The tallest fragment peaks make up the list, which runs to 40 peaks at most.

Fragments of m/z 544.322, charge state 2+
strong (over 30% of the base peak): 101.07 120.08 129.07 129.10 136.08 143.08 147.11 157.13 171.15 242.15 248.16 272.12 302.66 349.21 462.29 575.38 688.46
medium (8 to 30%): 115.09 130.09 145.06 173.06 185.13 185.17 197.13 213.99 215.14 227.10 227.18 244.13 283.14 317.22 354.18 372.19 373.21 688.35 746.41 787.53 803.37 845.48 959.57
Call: GAN(deam)GVILITTK
Assignment confidence: secure
Mods: deamidation on N3
Molecular formula: C48H86N12O16
Theoretical neutral mass: 1086.6285 Da
Bond coverage: 8 of 10
Observed mass: 1086.629 Da
Order taken from the database: G1-A2, N3-G4
Peak labels: 688.46: y6; 101.07: a2; 575.38: y5; 349.21: y3; 129.07: b2; 147.11: y1; 129.10: y1-H2O; 462.29: y4; 272.12: internal N(deam)GV; 248.16: y2; 145.06: internal N(deam)G-CO; 197.13: internal IT-H2O; 787.53: y7; 130.09: y1-NH3; 959.57: y9; 227.18: internal IL; 215.14: internal IT; 173.06: internal N(deam)G

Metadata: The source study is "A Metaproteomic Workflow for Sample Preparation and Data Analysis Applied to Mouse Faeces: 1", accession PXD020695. Sample details: organism: mouse gut metagenome; material: faeces. Protein digestion was performed with trypsin. Instrument: Q Exactive HF; fragmentation: HCD.